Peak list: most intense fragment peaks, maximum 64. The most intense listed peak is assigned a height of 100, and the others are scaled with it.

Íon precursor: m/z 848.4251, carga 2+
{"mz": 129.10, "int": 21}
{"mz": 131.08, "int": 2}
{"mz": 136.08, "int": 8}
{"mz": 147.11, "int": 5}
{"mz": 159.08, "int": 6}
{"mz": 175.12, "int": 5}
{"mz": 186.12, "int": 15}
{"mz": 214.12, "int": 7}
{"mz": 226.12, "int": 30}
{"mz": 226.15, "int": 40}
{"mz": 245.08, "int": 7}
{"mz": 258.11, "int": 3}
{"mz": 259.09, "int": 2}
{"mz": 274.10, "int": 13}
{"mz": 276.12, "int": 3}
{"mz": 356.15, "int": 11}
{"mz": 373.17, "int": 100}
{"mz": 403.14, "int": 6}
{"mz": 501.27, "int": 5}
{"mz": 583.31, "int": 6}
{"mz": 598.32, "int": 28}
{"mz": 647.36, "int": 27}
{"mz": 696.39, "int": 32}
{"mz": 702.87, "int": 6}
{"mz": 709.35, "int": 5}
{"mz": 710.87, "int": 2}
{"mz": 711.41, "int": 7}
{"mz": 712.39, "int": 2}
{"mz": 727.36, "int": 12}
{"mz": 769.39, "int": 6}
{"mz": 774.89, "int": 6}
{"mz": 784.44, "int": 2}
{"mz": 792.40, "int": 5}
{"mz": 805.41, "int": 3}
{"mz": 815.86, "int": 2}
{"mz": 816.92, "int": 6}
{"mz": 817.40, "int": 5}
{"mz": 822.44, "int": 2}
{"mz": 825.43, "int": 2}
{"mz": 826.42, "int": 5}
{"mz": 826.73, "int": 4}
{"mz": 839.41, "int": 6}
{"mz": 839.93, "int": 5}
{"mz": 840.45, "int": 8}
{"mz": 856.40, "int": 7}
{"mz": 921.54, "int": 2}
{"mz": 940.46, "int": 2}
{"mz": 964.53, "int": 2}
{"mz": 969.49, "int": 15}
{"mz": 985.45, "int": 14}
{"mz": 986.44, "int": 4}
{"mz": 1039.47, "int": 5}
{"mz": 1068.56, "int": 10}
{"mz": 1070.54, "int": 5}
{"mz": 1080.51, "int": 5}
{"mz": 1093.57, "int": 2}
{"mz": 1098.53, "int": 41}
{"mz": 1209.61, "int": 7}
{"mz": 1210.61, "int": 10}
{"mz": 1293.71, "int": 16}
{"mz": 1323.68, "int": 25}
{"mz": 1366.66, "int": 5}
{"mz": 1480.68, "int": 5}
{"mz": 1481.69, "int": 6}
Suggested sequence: SADEPKVEELPKPQE
Certainty: 0.99
Mods: none; Elemental formula: C73H118N18O28; Theoretical neutral mass: 1694.8363 Da; Precursor mass error: -0.4 ppm; Bonds covered: 12 of 14; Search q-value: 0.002; Species: Nasonia vitripennis
Assigned peaks:
373.17	y3
1098.53	b10
226.15	internal PK
696.39	internal PKVEEL
226.12	internal PQ
598.32	y5
647.36	y11²⁺
1323.68	b12
1293.71	y11
969.49	y8
985.45	b9
274.10	b3
727.36	b7
356.15	y3-NH3
1068.56	y9
840.45	y7
711.41	y6
245.08	internal DE
856.40	b8
702.87	y12-H2O²⁺
839.41	parent-H2O²⁺
769.39	y13²⁺
159.08	b2
403.14	b4
583.31	internal PKVEE
774.89	b14²⁺
501.27	y4
1080.51	b10-H2O
1070.54	a10
709.35	b7-H2O
258.11	y2-H2O
276.12	y2
131.08	a2
259.09	y2-NH3
710.87	b13²⁺
822.44	y7-H2O

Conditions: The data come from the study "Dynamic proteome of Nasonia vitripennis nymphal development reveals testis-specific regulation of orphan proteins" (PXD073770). Material from Nasonia vitripennis was analysed. The protein sample was treated with trypsin for digestion. These spectra were measured on Q Exactive HF.